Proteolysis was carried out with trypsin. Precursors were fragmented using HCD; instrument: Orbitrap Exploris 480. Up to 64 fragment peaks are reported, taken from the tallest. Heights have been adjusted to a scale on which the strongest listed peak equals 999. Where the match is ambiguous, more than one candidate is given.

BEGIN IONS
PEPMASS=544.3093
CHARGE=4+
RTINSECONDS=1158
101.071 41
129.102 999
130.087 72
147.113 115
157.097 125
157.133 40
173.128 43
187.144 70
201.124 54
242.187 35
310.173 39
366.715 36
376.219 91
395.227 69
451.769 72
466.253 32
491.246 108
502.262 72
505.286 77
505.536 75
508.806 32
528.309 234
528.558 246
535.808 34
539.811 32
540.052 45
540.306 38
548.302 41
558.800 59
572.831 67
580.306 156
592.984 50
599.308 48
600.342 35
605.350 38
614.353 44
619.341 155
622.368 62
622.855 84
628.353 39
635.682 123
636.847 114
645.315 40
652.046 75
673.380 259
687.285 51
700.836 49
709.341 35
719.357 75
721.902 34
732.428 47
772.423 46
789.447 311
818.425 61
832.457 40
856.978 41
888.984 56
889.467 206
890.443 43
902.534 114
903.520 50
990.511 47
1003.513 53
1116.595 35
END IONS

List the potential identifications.
GVIKKM[Oxidation]EEVEIIGIKDTQK, 99%

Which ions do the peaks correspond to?
| m/z | ion |
|---|---|
| 101.07 | imm Q |
| 129.10 | a2 |
| 130.09 | y1-NH3 |
| 147.11 | y1 |
| 157.10 | b2 |
| 242.19 | a3 |
| 310.17 | y5 2+ |
| 366.72 | y6 2+ |
| 376.22 | y3 |
| 395.23 | y7 2+ |
| 451.77 | y8 2+ |
| 466.25 | b8 2+ |
| 491.25 | y4 |
| 505.29 | y17 4+ |
| 505.54 | y17 4+ M+1 |
| 528.31 | parent-CH4SO 4+ |
| 528.56 | parent-CH4SO 4+ M+1 |
| 539.81 | parent-H2O 4+ |
| 540.05 | parent-NH3 4+ |
| 540.31 | parent-NH3 4+ M+1 |
| 572.83 | y10 2+ |
| 580.31 | b10 2+ |
| 592.98 | y15 3+ |
| 600.34 | b16 3+ |
| 619.34 | y5 |
| 622.37 | y11 2+ |
| 635.68 | y16 3+ |
| 636.85 | b11 2+ |
| 673.38 | y17 3+ |
| 721.90 | b13 2+ |
| 732.43 | y6 |
| 772.42 | y7-NH3 |
| 789.45 | y7 |
| 856.98 | y15-CH4SO 2+ |
| 888.98 | y15 2+ |
| 902.53 | y8 |
Probable second peptide in the scan: VTAVDAALDSK (2+, m/z 545.29): b2 201.12, y7 719.36, y8 818.43, y9 889.47, y10 990.51